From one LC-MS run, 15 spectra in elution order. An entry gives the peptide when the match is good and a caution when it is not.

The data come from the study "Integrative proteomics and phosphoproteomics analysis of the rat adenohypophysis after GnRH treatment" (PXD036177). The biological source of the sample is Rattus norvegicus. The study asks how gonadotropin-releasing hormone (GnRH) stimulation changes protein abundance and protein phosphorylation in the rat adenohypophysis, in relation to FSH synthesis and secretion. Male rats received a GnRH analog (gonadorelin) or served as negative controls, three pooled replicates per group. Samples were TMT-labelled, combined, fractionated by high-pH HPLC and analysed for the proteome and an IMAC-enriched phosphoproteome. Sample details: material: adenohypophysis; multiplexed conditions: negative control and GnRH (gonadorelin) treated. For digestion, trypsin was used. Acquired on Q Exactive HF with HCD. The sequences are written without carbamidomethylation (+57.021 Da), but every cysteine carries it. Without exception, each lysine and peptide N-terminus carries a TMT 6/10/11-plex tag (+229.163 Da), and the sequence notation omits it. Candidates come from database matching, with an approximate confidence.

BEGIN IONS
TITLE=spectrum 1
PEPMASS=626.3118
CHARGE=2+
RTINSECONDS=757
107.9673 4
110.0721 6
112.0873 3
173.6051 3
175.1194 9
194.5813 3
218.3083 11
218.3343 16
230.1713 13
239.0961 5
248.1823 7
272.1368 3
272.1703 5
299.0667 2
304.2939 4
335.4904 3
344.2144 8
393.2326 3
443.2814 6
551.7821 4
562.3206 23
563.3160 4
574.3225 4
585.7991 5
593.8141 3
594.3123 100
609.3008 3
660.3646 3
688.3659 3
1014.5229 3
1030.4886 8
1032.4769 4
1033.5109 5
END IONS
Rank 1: NVMNM[+15.9949]QNR
Confidence: probable
Close rivals: -
Precursor error: +2.2 ppm; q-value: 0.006
Assigned peaks: 594.3123 is p-CH4SO^2+, 230.1713 is cleaved tag, 175.1194 is y1, 344.2144 is b1, 443.2814 is b2, 574.3225 is b3, 688.3659 is b4, 112.0873 is immonium R-NH3, 272.1368 is y2-NH3

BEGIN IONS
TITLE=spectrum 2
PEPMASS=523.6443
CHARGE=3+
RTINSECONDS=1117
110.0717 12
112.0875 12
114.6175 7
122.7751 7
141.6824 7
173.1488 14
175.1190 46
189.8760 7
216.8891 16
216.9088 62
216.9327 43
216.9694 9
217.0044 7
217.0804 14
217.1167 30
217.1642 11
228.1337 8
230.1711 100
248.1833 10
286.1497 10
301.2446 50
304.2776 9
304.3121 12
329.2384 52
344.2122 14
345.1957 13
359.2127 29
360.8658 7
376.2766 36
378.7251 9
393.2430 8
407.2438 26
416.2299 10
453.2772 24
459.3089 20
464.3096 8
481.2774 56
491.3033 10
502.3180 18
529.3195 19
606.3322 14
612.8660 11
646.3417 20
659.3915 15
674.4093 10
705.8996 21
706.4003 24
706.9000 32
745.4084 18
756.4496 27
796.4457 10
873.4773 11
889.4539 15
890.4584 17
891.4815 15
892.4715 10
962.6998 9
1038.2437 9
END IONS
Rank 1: DAIAGRPPADK
Confidence: secure
Close rivals: -
Precursor error: +1.5 ppm; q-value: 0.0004
Assigned peaks: 230.1711 is cleaved tag, 376.2766 is y1, 756.4496 is y5, 407.2438 is b6^2+, 529.3195 is b3, 659.3915 is y4, 345.1957 is b1, 112.0875 is immonium R-NH3, 612.8660 is y10^2+, 491.3033 is y2, 416.2299 is b2, 796.4457 is b6-NH3, 378.7251 is y5^2+

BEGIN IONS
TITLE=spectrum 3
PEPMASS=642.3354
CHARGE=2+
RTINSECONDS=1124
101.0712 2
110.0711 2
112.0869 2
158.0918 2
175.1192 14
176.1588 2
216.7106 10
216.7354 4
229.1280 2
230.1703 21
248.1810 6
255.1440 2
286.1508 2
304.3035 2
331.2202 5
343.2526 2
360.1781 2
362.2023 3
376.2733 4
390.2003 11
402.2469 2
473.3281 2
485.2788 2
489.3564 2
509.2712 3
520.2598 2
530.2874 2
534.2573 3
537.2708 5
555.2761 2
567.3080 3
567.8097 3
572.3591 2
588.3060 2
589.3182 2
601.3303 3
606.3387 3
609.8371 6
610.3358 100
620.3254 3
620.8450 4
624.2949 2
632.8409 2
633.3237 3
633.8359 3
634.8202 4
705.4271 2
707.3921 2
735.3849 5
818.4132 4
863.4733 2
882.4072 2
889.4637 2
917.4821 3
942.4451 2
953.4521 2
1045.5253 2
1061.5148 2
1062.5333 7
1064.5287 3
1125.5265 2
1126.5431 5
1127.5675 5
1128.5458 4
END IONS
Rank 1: TFQEM[+15.9949]VQR
Confidence: probable
Close rivals: -
Precursor error: +1.5 ppm; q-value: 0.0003
Assigned peaks: 610.3358 is p-CH4SO^2+, 230.1703 is cleaved tag, 175.1192 is y1, 735.3849 is b4, 331.2202 is b1, 606.3387 is b3, 633.3237 is p-H2O^2+, 158.0918 is y1-NH3, 589.3182 is b3-NH3, 286.1508 is y2-NH3, 882.4072 is b5, 101.0712 is immonium Q, 953.4521 is y7, 112.0869 is immonium R-NH3, 707.3921 is a4, 402.2469 is y3

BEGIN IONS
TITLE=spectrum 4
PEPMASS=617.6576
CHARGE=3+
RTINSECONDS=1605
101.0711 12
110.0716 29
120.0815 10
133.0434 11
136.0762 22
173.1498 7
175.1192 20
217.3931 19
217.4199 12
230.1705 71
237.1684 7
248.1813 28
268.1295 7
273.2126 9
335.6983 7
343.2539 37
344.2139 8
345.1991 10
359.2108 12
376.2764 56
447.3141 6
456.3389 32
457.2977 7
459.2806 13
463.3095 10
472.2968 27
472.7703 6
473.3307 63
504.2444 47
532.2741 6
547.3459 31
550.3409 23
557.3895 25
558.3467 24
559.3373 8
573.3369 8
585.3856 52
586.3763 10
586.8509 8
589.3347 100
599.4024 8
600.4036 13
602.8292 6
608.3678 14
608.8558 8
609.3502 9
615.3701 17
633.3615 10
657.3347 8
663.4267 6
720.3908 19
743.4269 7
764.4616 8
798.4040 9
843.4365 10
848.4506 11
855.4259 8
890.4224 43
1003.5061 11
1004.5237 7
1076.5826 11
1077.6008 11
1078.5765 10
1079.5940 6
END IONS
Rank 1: GATVGCDLQSCPK
Confidence: secure
Close rivals: -
Precursor error: +4.2 ppm; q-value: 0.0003
Assigned peaks: 230.1705 is cleaved tag, 473.3307 is y2, 376.2764 is y1, 890.4224 is b7, 558.3467 is b4, 720.3908 is y4, 615.3701 is b5, 459.2806 is b3, 101.0711 is immonium Q, 1003.5061 is b8, 133.0434 is immonium C(cam), 848.4506 is y5, 633.3615 is y3, 237.1684 is y2^2+

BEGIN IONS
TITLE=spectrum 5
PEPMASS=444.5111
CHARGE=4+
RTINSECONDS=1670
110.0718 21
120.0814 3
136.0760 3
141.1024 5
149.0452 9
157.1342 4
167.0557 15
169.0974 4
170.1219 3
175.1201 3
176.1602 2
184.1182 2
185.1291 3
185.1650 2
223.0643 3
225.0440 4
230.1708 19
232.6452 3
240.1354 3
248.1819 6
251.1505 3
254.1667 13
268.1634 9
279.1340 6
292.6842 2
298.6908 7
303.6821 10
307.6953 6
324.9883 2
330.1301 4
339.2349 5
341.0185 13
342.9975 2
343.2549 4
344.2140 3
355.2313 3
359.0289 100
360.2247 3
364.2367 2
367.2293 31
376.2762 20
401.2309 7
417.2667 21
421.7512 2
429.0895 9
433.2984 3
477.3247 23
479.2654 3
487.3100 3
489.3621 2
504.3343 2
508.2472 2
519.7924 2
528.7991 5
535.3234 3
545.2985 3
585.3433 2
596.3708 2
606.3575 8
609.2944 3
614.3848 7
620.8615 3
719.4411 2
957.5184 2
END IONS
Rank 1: HPAAIVDDLHTK
Confidence: secure
Close rivals: -
Precursor error: +0.6 ppm; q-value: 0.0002
Assigned peaks: 367.2293 is b1, 477.3247 is y2, 110.0718 is immonium H, 376.2762 is y1, 230.1708 is cleaved tag, 303.6821 is b4^2+, 268.1634 is b3^2+, 606.3575 is b4, 614.3848 is y3, 298.6908 is y3-H2O^2+, 307.6953 is y3^2+, 339.2349 is a1, 528.7991 is y7^2+, 330.1301 is internal VDD, 535.3234 is b3, 240.1354 is internal PAA, 620.8615 is y9^2+, 355.2313 is y4-H2O^2+, 479.2654 is y6^2+, 232.6452 is b2^2+, 360.2247 is b5^2+, 585.3433 is y8^2+, 519.7924 is y7-H2O^2+, 596.3708 is y3-H2O, 719.4411 is b5, 184.1182 is b1^2+, 957.5184 is y6, 364.2367 is y4^2+, 421.7512 is y5^2+

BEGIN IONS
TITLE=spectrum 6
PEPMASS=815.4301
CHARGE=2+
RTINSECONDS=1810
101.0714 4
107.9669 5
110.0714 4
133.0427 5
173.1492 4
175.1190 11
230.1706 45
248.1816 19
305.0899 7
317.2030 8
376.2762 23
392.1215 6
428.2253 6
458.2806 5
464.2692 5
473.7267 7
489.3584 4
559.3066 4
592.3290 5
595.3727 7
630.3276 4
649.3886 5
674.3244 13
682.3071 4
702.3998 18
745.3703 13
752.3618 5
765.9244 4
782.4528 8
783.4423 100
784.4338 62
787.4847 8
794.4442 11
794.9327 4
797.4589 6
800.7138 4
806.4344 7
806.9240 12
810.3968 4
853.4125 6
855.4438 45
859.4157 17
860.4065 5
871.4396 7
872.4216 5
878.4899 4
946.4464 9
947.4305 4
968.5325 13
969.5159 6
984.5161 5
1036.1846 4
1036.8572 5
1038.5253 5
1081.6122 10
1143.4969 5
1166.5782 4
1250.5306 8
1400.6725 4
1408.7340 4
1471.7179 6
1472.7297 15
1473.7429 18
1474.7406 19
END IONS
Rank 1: SFQCTQCLK
Confidence: probable
Close rivals: -
Precursor error: +2.2 ppm; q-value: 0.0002
Assigned peaks: 230.1706 is cleaved tag, 376.2762 is y1, 806.9240 is p-NH3^2+, 317.2030 is b1, 806.4344 is p-H2O^2+, 853.4125 is b5, 592.3290 is b3, 1038.5253 is y6, 649.3886 is y3, 464.2692 is b2, 752.3618 is b4, 133.0427 is immonium C(cam), 878.4899 is y5, 489.3584 is y2, 1166.5782 is y7, 101.0714 is immonium Q

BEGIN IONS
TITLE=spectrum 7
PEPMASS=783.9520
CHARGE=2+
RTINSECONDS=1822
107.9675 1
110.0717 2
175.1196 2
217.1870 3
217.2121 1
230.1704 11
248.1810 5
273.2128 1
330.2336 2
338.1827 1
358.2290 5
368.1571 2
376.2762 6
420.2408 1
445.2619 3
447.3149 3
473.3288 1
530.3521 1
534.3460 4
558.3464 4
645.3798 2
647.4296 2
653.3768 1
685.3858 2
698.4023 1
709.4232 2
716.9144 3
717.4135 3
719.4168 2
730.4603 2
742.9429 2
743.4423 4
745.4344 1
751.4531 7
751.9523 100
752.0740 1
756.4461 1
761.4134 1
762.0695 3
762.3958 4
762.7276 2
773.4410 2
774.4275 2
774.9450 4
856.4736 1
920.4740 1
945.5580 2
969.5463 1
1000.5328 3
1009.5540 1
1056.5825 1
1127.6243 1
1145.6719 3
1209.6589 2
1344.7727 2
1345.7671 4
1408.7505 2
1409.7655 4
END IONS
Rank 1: QSLSQM[+15.9949]LSAK
Confidence: secure
Close rivals: -
Precursor error: +2.7 ppm; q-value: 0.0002
Assigned peaks: 751.9523 is p-CH4SO^2+, 230.1704 is cleaved tag, 376.2762 is y1, 358.2290 is b1, 558.3464 is b3, 534.3460 is y3, 774.9450 is p-H2O^2+, 445.2619 is b2, 447.3149 is y2, 1145.6719 is y9-CH4SO, 645.3798 is b4, 945.5580 is y7-CH4SO, 647.4296 is y4, 330.2336 is a1, 773.4410 is b5, 1009.5540 is y7, 856.4736 is b6-CH4SO, 920.4740 is b6, 530.3521 is a3, 1127.6243 is b9-CH4SO

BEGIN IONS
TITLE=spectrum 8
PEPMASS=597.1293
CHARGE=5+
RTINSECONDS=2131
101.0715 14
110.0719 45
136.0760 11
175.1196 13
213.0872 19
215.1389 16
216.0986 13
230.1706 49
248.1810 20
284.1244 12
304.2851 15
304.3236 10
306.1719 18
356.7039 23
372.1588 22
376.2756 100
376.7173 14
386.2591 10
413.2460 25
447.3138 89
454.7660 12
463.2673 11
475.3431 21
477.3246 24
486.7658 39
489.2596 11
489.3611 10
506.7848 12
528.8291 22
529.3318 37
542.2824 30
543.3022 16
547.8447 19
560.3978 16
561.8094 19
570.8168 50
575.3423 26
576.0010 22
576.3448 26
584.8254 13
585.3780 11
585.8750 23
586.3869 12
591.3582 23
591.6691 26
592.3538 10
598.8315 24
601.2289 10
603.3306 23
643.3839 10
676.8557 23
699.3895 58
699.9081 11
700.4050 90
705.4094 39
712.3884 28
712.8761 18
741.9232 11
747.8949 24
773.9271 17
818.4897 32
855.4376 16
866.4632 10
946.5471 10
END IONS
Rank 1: RPDVVESQPDAASQLNVGASGNLAK
Confidence: probable
Close rivals: -
Precursor error: +3.9 ppm; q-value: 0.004
Assigned peaks: 376.2756 is y1, 447.3138 is y2, 570.8168 is b8^2+, 230.1706 is cleaved tag, 818.4897 is y6, 747.8949 is b12^2+, 676.8557 is b10^2+, 561.8094 is b8-H2O^2+, 855.4376 is b14^2+, 560.3978 is y3, 101.0715 is immonium Q, 216.0986 is internal GAS, 284.1244 is internal PDA, 506.7848 is b7^2+, 463.2673 is b6^2+, 946.5471 is y8

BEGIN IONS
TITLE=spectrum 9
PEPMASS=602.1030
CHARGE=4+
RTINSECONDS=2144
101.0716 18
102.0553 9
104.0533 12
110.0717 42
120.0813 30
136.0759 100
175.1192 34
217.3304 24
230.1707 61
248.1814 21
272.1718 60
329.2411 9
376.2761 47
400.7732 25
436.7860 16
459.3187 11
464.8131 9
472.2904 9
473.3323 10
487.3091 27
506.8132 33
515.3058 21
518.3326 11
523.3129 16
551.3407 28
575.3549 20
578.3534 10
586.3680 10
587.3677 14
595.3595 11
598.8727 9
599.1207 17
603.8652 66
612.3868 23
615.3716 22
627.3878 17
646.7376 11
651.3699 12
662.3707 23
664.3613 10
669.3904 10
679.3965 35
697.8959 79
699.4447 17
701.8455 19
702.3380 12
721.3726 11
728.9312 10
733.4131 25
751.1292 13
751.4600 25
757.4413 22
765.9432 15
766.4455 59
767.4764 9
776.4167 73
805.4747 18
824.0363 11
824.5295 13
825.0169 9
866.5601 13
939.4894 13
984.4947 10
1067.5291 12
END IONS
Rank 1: KDSAIQQQVANLQM[+15.9949]K
Confidence: probable
Close rivals: -
Precursor error: +4.7 ppm; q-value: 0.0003
Assigned peaks: 230.1707 is cleaved tag, 376.2761 is y1, 679.3965 is b8^2+, 551.3407 is b6^2+, 487.3091 is b5^2+, 615.3716 is b7^2+, 101.0716 is immonium Q, 523.3129 is y2, 651.3699 is y3, 104.0533 is immonium M, 728.9312 is b9^2+

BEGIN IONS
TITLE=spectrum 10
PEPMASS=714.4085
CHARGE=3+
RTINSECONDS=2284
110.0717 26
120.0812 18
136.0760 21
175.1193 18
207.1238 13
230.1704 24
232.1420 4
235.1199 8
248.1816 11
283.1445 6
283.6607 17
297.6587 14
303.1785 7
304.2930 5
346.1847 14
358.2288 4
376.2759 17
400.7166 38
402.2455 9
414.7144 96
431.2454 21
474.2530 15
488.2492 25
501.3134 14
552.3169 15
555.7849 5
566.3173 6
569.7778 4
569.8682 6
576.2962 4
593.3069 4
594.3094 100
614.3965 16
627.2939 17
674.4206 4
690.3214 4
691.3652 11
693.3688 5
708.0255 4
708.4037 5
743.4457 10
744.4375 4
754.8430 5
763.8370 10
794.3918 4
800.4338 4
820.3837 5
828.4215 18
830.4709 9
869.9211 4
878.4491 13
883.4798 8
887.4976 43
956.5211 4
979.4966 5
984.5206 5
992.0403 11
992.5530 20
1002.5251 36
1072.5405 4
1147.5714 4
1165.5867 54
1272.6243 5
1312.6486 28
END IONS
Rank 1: FNTSDVSAIEKDK
Confidence: uncertain
Close rivals: -
Assigned peaks: 230.1704 is cleaved tag, 120.0812 is immonium F, 376.2759 is y1, 474.2530 is b2-NH3, 883.4798 is b12^2+, 708.4037 is p-H2O^3+, 674.4206 is y8^2+, 794.3918 is b5, 1147.5714 is b9-NH3
Probable co-eluting peptide: NSYPHFYDGSEIVVAGR (3+, m/z 714.03): 175.1193 is y1, 232.1420 is y2, 303.1785 is y3, 402.2455 is y4, 431.2454 is b2, 501.3134 is y5, 594.3094 is b3, 614.3965 is y6, 691.3652 is b4, 743.4457 is y7, 828.4215 is b5, 830.4709 is y8, 887.4976 is y9, 1002.5251 is y10, 1165.5867 is y11, 1312.6486 is y12

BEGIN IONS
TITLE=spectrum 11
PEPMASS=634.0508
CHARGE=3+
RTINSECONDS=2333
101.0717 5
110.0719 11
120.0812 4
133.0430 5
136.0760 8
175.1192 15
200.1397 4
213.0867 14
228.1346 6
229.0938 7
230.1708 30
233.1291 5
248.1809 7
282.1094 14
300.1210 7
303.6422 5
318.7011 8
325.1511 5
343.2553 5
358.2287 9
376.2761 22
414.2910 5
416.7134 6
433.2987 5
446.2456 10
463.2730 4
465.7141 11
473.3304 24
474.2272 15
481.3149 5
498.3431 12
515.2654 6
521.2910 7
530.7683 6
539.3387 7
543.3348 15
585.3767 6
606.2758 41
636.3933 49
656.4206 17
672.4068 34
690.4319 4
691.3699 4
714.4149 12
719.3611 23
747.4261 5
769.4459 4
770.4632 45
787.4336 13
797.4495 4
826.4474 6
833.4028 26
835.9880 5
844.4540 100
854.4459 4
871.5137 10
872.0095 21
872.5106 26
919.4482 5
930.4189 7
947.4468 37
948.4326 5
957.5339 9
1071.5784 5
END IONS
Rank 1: QYLYCLKPK
Confidence: probable
Close rivals: -
Precursor error: +2.4 ppm; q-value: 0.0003
Assigned peaks: 230.1708 is cleaved tag, 473.3304 is y2, 376.2761 is y1, 714.4149 is b7^2+, 358.2287 is b1, 136.0760 is immonium Y, 521.2910 is b2, 101.0717 is immonium Q, 133.0430 is immonium C(cam), 690.4319 is y7^2+, 797.4495 is b4, 769.4459 is a4

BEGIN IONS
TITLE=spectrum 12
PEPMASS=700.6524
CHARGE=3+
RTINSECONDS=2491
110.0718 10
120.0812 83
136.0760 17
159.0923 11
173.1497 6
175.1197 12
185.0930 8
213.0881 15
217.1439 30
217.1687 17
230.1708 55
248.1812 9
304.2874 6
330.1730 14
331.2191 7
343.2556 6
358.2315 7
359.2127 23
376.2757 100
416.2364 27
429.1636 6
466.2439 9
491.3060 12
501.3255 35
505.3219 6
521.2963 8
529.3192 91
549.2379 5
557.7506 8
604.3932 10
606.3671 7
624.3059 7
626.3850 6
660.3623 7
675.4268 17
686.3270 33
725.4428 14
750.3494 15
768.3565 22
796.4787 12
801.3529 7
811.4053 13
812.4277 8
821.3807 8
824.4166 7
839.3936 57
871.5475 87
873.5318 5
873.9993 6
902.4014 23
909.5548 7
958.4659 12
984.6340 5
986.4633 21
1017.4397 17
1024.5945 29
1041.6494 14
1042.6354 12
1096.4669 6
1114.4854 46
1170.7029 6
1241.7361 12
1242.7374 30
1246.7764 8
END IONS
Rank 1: QYCSAFPDTDGYFGSR
Confidence: secure
Close rivals: -
Precursor error: +4.6 ppm; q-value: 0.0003
Assigned peaks: 120.0812 is immonium F, 839.3936 is b5, 230.1708 is cleaved tag, 1114.4854 is y10, 686.3270 is y6, 902.4014 is y8, 768.3565 is b4, 986.4633 is b6, 136.0760 is immonium Y, 1017.4397 is y9, 750.3494 is b4-H2O, 811.4053 is a5, 958.4659 is a6, 175.1197 is y1, 466.2439 is y4, 521.2963 is b2, 821.3807 is b5-H2O, 557.7506 is y10^2+, 358.2315 is b1, 801.3529 is y7, 1096.4669 is y10-H2O, 429.1636 is internal PDTD, 549.2379 is y10-NH3^2+
Probable co-eluting peptide: EGLPVALDK (2+, m/z 700.44): 376.2757 is y1, 416.2364 is b2, 491.3060 is y2, 529.3192 is b3, 604.3932 is y3, 675.4268 is y4, 725.4428 is b5, 796.4787 is b6, 871.5475 is y6, 984.6340 is y7, 1024.5945 is b8, 1041.6494 is y8

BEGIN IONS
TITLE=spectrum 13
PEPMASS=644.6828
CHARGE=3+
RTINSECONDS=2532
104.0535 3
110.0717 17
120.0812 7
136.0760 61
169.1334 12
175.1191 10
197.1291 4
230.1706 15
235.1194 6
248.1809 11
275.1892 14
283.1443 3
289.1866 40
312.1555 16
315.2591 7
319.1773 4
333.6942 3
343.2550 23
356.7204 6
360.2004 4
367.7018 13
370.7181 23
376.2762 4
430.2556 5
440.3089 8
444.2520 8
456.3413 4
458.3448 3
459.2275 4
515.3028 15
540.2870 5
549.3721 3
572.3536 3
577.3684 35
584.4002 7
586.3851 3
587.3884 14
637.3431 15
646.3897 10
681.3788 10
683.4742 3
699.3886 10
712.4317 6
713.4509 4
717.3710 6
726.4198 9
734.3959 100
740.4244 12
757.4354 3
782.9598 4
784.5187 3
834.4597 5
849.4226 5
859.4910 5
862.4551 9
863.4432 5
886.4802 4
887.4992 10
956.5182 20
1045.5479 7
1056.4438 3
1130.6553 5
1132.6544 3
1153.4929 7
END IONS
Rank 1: LPHYFPVDPPGPGGPR
Confidence: secure
Close rivals: -
Precursor error: +0.5 ppm; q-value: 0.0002
Assigned peaks: 734.3959 is y8, 136.0760 is immonium Y, 289.1866 is b3^2+, 577.3684 is b3, 343.2550 is b1, 370.7181 is b4^2+, 110.0717 is immonium H, 312.1555 is internal PVD, 637.3431 is y7, 230.1706 is cleaved tag, 367.7018 is y8^2+, 169.1334 is internal PV-CO, 740.4244 is b4, 175.1191 is y1, 887.4992 is b5, 440.3089 is b2, 444.2520 is b5^2+, 120.0812 is immonium F, 1045.5479 is y11, 315.2591 is a1, 235.1194 is internal PH, 712.4317 is a4, 717.3710 is y8-NH3, 540.2870 is y6, 849.4226 is y9, 197.1291 is internal PV, 319.1773 is y7^2+, 459.2275 is internal FPVD, 549.3721 is a3

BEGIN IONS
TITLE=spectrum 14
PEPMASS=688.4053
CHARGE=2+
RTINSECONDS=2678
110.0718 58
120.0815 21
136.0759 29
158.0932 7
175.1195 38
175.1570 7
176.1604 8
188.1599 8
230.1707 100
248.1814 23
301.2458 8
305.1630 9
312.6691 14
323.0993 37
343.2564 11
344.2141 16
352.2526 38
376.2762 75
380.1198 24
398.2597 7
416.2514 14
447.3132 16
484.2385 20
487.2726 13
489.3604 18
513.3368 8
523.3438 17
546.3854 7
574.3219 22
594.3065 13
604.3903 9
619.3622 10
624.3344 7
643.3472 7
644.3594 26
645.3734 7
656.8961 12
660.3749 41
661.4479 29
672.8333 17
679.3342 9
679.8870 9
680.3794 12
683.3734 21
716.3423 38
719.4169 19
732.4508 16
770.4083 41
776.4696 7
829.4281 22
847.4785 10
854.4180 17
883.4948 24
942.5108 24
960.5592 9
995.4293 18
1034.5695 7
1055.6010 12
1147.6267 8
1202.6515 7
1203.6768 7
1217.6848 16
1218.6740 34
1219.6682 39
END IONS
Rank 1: WLDINEK
Confidence: probable
Close rivals: -
Precursor error: +3.5 ppm; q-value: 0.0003
Assigned peaks: 230.1707 is cleaved tag, 376.2762 is y1, 644.3594 is b3, 732.4508 is y4, 416.2514 is b1, 847.4785 is y5, 619.3622 is y3, 960.5592 is y6, 679.8870 is p-NH3^2+
Probable co-eluting peptide: NQEDILLFR (2+, m/z 688.89): 175.1195 is y1, 716.3423 is b4, 776.4696 is y6, 829.4281 is b5, 942.5108 is b6, 1055.6010 is b7

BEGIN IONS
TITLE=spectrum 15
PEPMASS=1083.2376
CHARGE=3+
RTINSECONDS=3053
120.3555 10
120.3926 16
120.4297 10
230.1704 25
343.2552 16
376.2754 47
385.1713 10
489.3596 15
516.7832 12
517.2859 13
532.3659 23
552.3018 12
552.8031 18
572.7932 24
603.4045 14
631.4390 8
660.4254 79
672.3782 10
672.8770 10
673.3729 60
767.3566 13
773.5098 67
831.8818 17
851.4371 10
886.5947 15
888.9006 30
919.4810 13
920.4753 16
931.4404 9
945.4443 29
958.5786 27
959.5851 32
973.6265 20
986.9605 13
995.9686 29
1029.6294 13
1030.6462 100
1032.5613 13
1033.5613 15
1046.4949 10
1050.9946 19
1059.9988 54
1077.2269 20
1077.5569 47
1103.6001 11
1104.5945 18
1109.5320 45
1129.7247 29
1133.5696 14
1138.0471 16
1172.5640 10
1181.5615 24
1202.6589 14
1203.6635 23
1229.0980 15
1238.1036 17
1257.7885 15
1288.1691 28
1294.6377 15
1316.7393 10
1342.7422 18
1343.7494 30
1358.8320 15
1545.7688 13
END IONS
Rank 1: ITNDAREDEMEENLTQVGSILGNLK
Confidence: secure
Close rivals: -
Precursor error: +3.1 ppm; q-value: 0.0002
Assigned peaks: 1030.6462 is y8, 660.4254 is y4, 773.5098 is y5, 673.3729 is b4, 1059.9988 is b16^2+, 376.2754 is y1, 1077.5569 is p-NH3^3+, 1109.5320 is b17^2+, 888.9006 is b13^2+, 945.4443 is b14^2+, 995.9686 is b15^2+, 1129.7247 is y9, 1288.1691 is y21^2+, 230.1704 is cleaved tag, 572.7932 is b8^2+, 1181.5615 is b19^2+, 1077.2269 is p-H2O^3+, 973.6265 is y7, 1050.9946 is b16-H2O^2+, 1238.1036 is b20^2+, 831.8818 is b12^2+, 1138.0471 is b18^2+, 343.2552 is b1, 1229.0980 is b20-H2O^2+, 1257.7885 is y10, 1294.6377 is b21^2+, 1358.8320 is y11, 489.3596 is y2, 886.5947 is y6, 603.4045 is y3, 986.9605 is b15-H2O^2+, 767.3566 is b11^2+, 1172.5640 is b19-H2O^2+
Probable co-eluting peptide: GDGPYSLIAVINSAQDAPSEAPTEVGVK (3+, m/z 1081.91): 532.3659 is y3, 631.4390 is y4, 919.4810 is b7, 958.5786 is y7, 1032.5613 is b8, 1103.6001 is b9, 1202.6589 is b10, 1342.7422 is y11